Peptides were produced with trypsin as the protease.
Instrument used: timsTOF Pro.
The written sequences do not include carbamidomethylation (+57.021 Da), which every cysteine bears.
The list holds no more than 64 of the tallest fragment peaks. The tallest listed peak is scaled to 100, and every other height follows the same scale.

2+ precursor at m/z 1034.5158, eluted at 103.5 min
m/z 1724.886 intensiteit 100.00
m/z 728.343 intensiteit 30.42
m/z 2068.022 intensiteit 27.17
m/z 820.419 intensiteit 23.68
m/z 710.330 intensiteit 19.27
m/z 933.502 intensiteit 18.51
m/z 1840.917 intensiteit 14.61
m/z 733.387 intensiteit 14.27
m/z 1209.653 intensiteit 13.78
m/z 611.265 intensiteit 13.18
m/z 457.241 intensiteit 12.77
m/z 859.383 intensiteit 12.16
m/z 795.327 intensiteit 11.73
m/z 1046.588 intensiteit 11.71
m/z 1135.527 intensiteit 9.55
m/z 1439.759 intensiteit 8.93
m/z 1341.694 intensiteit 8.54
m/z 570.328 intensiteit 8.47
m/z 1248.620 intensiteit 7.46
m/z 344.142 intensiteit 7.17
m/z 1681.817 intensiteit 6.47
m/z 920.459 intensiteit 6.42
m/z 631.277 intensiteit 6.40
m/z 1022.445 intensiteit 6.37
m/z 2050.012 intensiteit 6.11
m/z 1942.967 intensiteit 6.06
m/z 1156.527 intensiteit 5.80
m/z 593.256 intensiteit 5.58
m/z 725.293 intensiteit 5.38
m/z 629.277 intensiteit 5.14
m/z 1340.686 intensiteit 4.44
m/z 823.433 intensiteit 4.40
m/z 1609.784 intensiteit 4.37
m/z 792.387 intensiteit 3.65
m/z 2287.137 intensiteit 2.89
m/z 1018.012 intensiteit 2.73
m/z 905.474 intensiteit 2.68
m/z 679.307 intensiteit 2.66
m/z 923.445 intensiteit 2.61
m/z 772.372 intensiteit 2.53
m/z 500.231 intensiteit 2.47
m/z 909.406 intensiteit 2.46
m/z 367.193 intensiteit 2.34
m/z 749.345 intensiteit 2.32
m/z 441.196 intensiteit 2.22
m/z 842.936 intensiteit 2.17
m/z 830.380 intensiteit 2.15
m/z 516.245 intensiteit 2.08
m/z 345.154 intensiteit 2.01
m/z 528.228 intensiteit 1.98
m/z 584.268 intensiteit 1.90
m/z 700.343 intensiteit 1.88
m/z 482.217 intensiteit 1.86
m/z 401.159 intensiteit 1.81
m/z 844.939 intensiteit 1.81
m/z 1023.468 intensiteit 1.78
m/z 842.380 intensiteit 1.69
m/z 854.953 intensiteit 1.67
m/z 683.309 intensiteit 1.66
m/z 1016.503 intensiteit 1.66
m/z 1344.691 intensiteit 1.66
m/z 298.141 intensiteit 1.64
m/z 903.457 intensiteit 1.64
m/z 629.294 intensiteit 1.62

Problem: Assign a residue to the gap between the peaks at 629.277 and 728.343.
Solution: Between the peaks lies a gap of 99.066, matching valine (V), for which the residue mass is 99.068.

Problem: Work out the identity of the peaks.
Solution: 457.241 (y(3)+), 570.328 (y(4)+), 733.387 (y(5)+), 820.419 (y(6)+), 933.502 (y(7)+), 1046.588 (y(8)+), 1209.653 (y(9)+), 1340.686 (y(10)+), 1439.759 (y(11)+), 1724.886 (y(14)+), 920.459 (y(15)++), 344.142 (b(3)+), 441.196 (b(4)+), 528.228 (b(5)+), 629.277 (b(6)+), 728.343 (b(7)+), 859.383 (b(8)+), 1022.445 (b(9)+), 1135.527 (b(10)+), 1248.620 (b(11)+), 611.265 (b(6)-H2O+), 710.330 (b(7)-H2O+), 500.231 (a(5)+), 700.343 (a(7)+), 2068.022 (precursor+), 516.245 (PSTVM internal), 679.307 (PSTVMY internal)

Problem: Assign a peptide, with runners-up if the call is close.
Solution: DLDPSTVMYLISYIYFK
Certainty: 0.99
Probably co-isolated: ESISDLSNTYTTALLAYVFTLAGDM(+15.99)ETR, charge 3, m/z 1033.50; its peaks: 795.327 (y(7)+), 1156.527 (y(10)+), 1609.784 (b(15)+), 1942.967 (b(18)+)